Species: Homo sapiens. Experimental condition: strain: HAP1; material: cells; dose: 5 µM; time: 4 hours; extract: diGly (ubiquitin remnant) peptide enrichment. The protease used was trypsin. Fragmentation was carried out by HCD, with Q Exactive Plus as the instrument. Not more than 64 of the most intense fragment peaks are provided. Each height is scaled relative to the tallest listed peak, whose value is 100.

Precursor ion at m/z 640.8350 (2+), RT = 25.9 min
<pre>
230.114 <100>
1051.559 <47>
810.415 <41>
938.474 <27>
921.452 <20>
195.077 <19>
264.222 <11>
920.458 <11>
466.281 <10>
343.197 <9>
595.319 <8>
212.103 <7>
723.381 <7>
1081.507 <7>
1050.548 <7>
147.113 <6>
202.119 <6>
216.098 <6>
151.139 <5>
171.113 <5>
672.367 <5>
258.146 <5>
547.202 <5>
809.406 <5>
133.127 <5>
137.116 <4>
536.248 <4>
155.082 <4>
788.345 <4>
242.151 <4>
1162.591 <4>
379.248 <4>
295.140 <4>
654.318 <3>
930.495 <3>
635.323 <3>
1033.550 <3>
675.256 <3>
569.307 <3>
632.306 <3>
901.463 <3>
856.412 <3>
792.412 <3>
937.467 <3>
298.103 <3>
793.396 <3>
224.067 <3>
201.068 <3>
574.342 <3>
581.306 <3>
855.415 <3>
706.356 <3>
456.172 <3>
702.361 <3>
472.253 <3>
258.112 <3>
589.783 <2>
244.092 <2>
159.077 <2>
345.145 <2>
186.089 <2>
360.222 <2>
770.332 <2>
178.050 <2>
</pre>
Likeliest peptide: TQIQSQESDLK[Label:2H(4)]
Estimated confidence: 0.99
PTMs: a SILAC label on K11
Elemental formula: C52H85[2H]4N15O22
Precursor mass error: -0.2 ppm
Share of listed intensity explained: 69%
Backbone bonds with an ion: 9 of 10
From protein: Epidermal growth factor receptor substrate 15-like 1 (EPS15L1, Q9UBC2)
Protein's organism: Homo sapiens
Fragment ions:
| m/z | ion |
|---|---|
| 151.139 | y1+ |
| 264.222 | y2+ |
| 379.248 | y3+ |
| 466.281 | y4+ |
| 595.319 | y5+ |
| 723.381 | y6+ |
| 810.415 | y7+ |
| 938.474 | y8+ |
| 1051.559 | y9+ |
| 230.114 | b2+ |
| 343.197 | b3+ |
| 133.127 | y1-H2O+ |
| 706.356 | y6-NH3+ |
| 792.412 | y7-H2O+ |
| 793.396 | y7-NH3+ |
| 920.458 | y8-H2O+ |
| 921.452 | y8-NH3+ |
| 1033.550 | y9-H2O+ |
| 1162.591 | y10-NH3+ |
| 581.306 | y10-H2O++ |
| 212.103 | b2-H2O+ |
| 202.119 | a2+ |
| 216.098 | QS internal |
| 242.151 | QI internal |